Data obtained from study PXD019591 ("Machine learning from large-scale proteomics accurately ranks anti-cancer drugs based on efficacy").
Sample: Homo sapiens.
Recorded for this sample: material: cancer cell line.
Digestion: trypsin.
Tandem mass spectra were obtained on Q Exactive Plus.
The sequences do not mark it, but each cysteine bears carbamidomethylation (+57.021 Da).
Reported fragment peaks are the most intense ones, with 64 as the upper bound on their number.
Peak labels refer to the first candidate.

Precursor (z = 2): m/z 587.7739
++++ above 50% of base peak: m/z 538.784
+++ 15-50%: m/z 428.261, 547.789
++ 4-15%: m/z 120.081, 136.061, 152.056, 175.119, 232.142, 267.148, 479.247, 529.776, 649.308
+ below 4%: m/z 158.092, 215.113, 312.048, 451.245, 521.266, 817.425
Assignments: 538.784 -> parent-H3PO4²⁺ | 428.261 -> y4 | 649.308 -> b5-H3PO4 | 120.081 -> imm. F | 175.119 -> y1 | 267.148 -> a2 | 232.142 -> y2 | 451.245 -> b3 | 158.092 -> y1-NH3 | 215.113 -> y2-NH3
Sequence: FFRES[+79.9663]PVGR (99%)
Modifications: phosphorylation on S5
Calculated monoisotopic mass: 1173.5332 Da
Precursor error: +0.0 ppm
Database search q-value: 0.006
Order not fixed by the main ion series: F1-R3, E4-S5, P6-V7